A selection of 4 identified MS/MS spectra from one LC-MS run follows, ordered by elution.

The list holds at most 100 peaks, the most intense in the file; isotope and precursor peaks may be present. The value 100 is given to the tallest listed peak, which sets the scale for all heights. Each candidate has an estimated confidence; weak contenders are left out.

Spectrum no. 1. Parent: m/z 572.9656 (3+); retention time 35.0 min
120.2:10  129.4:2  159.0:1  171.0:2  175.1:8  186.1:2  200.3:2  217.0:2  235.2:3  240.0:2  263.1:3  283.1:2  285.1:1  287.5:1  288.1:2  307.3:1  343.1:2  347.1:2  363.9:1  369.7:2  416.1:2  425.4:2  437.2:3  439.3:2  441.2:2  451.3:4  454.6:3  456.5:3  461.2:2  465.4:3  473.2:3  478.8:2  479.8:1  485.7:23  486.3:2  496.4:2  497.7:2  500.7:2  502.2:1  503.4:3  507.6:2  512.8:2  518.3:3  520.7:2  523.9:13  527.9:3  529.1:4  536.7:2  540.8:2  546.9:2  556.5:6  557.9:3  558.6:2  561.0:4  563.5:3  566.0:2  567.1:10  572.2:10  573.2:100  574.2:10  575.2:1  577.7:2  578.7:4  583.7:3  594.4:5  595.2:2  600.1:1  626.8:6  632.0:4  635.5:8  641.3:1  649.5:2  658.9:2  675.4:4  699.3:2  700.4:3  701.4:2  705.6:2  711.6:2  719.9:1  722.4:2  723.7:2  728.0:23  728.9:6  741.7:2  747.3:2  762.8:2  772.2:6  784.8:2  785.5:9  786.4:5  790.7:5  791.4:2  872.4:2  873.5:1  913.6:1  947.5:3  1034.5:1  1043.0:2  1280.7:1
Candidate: FDGKDRPLLTHFDR (99%)
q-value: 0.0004; Precursor neutral mass: 1715.875 Da
Peaks accounted for:
728.0 → y_12 2+
485.7 → y_12 3+
523.9 → y_13 3+
120.2 → imm F
567.1 → prec-H2O 3+
785.5 → y_13 2+
635.5 → y_10 2+
175.1 → y_1
772.2 → b_13 2+
632.0 → b_11-H2O 2+
451.3 → y_7 2+
675.4 → y_5
263.1 → b_2
437.2 → y_3
465.4 → b_8 2+
235.2 → a_2
577.7 → y_9 2+
699.3 → y_11 2+
1280.7 → b_11

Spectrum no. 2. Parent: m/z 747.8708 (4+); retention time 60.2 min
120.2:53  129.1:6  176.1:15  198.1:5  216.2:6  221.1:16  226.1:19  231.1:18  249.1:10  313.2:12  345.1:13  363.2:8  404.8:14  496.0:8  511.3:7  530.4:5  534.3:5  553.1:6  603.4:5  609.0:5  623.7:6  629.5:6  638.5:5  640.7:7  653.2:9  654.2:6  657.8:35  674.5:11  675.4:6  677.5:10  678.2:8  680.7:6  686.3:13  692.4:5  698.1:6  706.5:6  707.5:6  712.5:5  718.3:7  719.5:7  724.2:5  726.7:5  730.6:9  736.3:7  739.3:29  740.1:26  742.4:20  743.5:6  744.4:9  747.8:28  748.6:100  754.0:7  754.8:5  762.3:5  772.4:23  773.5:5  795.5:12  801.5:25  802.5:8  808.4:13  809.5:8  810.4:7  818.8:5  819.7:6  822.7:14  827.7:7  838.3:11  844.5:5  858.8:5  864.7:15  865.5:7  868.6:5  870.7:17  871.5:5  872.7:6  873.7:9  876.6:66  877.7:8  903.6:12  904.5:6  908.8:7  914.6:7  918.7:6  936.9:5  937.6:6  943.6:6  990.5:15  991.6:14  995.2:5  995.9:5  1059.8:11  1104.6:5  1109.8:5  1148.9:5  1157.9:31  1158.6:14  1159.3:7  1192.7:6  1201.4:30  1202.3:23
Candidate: FTNPQSPVEMLTHSSTQISTQYHQVK (99%)
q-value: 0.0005; Precursor neutral mass: 2987.454 Da
Peaks accounted for:
120.2 → imm F
1157.9 → y_20 2+ or b_21 2+
1201.4 → y_21 2+
801.5 → y_21 3+
772.4 → b_7
231.1 → b_2-H2O
221.1 → a_2
990.5 → y_8
822.7 → y_14 2+
345.1 → b_3-H2O
903.6 → y_7
1059.8 → y_18 2+
674.5 → y_5
249.1 → b_2
363.2 → b_3
511.3 → y_4
754.0 → y_13 2+
129.1 → y_1-H2O
904.5 → y_7 isotope
943.6 → b_17 2+
995.2 → y_17 2+
773.5 → b_7 isotope
871.5 → b_8

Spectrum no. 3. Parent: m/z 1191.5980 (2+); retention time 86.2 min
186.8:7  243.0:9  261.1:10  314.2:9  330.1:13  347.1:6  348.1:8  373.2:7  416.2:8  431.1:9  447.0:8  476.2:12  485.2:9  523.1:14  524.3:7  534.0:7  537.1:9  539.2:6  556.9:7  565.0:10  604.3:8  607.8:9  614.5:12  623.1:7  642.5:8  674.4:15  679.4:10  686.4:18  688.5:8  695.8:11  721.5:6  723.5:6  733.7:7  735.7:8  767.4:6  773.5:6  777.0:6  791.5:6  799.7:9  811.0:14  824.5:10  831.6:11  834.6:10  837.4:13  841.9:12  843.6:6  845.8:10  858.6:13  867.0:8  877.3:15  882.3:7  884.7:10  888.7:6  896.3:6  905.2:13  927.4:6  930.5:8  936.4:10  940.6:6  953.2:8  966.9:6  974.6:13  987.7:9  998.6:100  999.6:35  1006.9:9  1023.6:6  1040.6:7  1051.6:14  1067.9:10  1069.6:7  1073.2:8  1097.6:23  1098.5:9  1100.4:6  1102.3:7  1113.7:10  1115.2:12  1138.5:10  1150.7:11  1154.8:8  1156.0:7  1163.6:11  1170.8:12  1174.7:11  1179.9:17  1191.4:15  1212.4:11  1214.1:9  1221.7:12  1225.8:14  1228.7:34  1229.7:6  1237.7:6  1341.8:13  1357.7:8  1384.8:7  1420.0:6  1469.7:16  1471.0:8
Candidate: FSPYSTTEGALMVPAGSPITDLK (90%)
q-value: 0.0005; Precursor neutral mass: 2381.181 Da
Peaks accounted for:
998.6 → y_10
999.6 → y_10 isotope
1228.7 → y_12
1097.6 → y_11
686.4 → y_6
1341.8 → y_13
476.2 → y_4
1098.5 → y_11 isotope
314.2 → b_3-H2O
735.7 → y_15 2+
1384.8 → b_13
1229.7 → y_12 isotope
773.5 → y_7

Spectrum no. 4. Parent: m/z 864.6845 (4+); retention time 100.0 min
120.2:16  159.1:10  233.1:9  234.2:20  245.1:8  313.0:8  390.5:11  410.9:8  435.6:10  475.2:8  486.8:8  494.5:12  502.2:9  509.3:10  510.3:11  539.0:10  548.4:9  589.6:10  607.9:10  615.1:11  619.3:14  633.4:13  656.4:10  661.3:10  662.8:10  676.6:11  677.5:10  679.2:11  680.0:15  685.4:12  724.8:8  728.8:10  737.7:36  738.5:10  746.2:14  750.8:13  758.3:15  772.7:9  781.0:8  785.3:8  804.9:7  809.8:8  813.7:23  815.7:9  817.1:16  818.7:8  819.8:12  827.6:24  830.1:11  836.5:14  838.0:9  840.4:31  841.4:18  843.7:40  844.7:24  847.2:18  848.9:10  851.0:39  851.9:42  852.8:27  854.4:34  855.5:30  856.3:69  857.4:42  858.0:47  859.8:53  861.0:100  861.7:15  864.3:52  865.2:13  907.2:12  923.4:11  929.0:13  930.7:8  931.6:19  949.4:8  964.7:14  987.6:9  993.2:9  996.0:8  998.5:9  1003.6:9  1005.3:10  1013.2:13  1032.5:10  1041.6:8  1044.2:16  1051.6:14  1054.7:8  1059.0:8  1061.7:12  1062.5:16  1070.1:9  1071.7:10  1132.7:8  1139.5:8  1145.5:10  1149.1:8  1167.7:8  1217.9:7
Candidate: LFKIEDLQGSWDEIQKANFDNGGLFDQLSK (90%)
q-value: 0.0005; Precursor neutral mass: 3454.709 Da
Peaks accounted for:
859.8 → b_7
737.7 → y_6
827.6 → y_15 2+
234.2 → y_2
120.2 → imm F
964.7 → y_9
494.5 → b_8 2+
159.1 → imm W
738.5 → y_6 isotope
987.6 → b_8
818.7 → y_15-H2O 2+
804.9 → y_21 3+

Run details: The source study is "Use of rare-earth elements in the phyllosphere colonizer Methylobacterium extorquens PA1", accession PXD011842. The sample was obtained from Methylorubrum extorquens PA1. Protein digestion was performed with trypsin. Run on Orbitrap Fusion, fragmented with HCD. Expect fragment mass errors of up to 0.5 m/z.